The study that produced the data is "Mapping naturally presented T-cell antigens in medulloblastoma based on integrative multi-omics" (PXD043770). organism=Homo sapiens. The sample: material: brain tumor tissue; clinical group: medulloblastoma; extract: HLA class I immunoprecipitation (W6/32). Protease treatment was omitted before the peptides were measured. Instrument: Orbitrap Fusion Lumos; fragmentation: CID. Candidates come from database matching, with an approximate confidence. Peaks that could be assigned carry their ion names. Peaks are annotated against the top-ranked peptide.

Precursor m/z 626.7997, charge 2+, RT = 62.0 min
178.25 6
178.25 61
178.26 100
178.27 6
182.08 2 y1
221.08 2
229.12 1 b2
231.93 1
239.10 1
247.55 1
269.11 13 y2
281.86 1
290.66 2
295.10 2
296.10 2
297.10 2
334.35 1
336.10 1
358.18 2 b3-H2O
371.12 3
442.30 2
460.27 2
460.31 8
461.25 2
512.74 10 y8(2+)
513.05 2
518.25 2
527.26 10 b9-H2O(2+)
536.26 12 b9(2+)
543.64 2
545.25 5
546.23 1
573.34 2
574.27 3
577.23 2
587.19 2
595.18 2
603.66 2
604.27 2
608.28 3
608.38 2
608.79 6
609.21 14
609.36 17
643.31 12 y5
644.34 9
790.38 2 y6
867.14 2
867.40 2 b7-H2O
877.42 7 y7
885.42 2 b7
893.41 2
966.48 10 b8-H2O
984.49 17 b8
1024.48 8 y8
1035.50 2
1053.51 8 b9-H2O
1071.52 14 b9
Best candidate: EVFSFKM[+15.9949]VSY - confident
PTMs: oxidation on M7
Theoretical neutral mass: 1251.5846 Da
Mass error: +0.2 ppm
Protein match: Intermembrane lipid transfer protein VPS13A (VPS13A, Q96RL7)
Location: 1121-1130
Species: Homo sapiens
Measured neutral mass: 1251.585 Da
Residues whose order the peaks leave open: E1-V2, K6-M7